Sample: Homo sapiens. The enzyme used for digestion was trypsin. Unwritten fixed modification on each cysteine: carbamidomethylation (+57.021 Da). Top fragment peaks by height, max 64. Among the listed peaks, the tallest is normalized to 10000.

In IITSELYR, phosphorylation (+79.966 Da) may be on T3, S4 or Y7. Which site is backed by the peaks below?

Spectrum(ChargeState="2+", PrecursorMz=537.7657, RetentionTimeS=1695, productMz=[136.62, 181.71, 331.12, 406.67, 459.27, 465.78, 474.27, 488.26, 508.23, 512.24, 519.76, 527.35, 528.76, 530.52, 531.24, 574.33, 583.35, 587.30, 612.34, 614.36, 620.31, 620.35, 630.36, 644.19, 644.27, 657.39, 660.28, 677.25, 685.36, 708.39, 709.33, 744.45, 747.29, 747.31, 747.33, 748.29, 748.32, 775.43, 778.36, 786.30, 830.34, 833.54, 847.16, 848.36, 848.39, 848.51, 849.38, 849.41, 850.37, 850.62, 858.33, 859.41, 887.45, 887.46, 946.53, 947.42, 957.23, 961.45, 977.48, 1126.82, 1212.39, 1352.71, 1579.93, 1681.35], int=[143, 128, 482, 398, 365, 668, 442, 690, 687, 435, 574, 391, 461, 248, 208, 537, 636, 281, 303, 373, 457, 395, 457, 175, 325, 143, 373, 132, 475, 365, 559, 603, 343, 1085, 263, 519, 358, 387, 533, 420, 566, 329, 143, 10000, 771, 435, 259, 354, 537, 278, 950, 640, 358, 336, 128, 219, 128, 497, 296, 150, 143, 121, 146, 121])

The modification resides on Y7; written in full, IITSELY[Phospho]R. The signal assigned to y3 at 531.24, b6 at 657.39 and y4 at 660.28 is compatible with Y7 and not with S4. The ion evidence from y3 at 531.24, y4 at 660.28 and y5 at 747.31 matches a modified Y7 and not a modification on T3.

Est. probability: 99%
Assignments:
848.36	y6
747.31	y5
830.34	y6-H2O
961.45	y7
528.76	parent-H2O++
660.28	y4
531.24	y3
657.39	b6